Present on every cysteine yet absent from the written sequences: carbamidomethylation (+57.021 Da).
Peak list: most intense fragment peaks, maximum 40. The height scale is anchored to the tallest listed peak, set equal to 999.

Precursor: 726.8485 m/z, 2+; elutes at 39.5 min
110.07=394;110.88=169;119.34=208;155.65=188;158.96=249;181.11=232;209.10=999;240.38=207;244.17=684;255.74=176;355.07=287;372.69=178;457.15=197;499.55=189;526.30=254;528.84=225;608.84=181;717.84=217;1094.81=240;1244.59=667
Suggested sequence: HAMGTSDNIPANPK
P(correct): 60%
Other possibilities: other, probability 40%
Matched peaks: Imm-H at 110.07, a2+ at 181.11, b2+ at 209.10, y2+ at 244.17, y5+ at 526.30, precursor-H2O++ at 717.84, y12+ at 1244.59

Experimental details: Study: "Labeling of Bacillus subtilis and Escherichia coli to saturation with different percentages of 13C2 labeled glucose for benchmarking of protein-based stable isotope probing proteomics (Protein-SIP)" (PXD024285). Species listed for the study: Escherichia coli and Bacillus subtilis subsp. subtilis 6051-HGW. Benchmark for protein-based stable isotope probing: Escherichia coli and Bacillus subtilis pure cultures were grown to saturation labeling with glucose in which 0 to 10% was replaced by single-carbon labeled 13C2 glucose (eight levels, triplicate cultures). Proteomes were measured to test algorithms estimating 13C content of peptides. Experimental condition: strain: ATCC 6051; material: cells; medium: Bacillus minimal medium with glucose; treatment: glucose-2-13C labeling; dose: 0% 13C2 glucose (natural abundance). Digestion: trypsin. Instrument: Q Exactive Plus, HCD.